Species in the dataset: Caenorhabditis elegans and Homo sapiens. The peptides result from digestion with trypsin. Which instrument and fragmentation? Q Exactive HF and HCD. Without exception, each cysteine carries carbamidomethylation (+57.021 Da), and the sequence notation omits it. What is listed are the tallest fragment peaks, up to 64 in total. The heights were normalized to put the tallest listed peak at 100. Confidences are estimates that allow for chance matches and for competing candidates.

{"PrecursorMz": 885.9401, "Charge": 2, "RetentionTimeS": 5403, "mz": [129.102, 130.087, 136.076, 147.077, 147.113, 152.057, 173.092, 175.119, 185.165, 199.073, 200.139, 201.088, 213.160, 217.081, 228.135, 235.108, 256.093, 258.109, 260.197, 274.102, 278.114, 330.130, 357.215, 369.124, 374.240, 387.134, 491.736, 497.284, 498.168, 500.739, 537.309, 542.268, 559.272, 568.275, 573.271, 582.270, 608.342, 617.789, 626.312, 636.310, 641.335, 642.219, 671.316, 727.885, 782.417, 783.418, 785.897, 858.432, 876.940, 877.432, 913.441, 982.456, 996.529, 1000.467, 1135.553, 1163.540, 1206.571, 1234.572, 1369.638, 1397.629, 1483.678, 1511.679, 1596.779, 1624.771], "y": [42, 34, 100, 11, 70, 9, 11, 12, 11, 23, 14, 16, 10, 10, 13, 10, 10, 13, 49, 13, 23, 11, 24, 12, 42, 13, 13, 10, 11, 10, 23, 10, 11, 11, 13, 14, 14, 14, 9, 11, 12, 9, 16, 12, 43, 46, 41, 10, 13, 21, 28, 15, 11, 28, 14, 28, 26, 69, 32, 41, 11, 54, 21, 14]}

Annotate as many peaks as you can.
y1 (147.113) | y2 (260.197) | y3 (374.240) | y4 (537.309) | y5 (608.342) | y7 (858.432) | y13(2+) (785.897) | b2 (201.088) | b5 (542.268) | b6 (671.316) | b8 (913.441) | b9 (1000.467) | b9(2+) (500.739) | b10 (1163.540) | b10(2+) (582.270) | b11 (1234.572) | b11(2+) (617.789) | b12 (1397.629) | b13 (1511.679) | b14 (1624.771) | y1-H2O (129.102) | y1-NH3 (130.087) | y3-NH3 (357.215) | b9-H2O (982.456) | b9-H2O(2+) (491.736) | b10-H2O(2+) (573.271) | a2 (173.092) | a11 (1206.571) | a12 (1369.638) | a13 (1483.678) | precursor-H2O(2+) (876.940) | precursor-NH3(2+) (877.432) | internal-ES-H2O (199.073) | internal-NL-CO (200.139) | internal-ES (217.081) | internal-NL (228.135) | internal-YA (235.108) | internal-YN (278.114) | immonium Y (136.076)

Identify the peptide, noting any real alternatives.
* AEARNELESYAYNLK, 99%

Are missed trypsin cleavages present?
After R4; 1 in total.

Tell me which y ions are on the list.
y1, y2, y3, y4, y5, y7 and y13.

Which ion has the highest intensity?
mz=136.076; ion=immonium Y; description=the immonium ion of tyrosine

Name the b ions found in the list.
b2, b5, b6, b8, b9, b10, b11, b12, b13 and b14.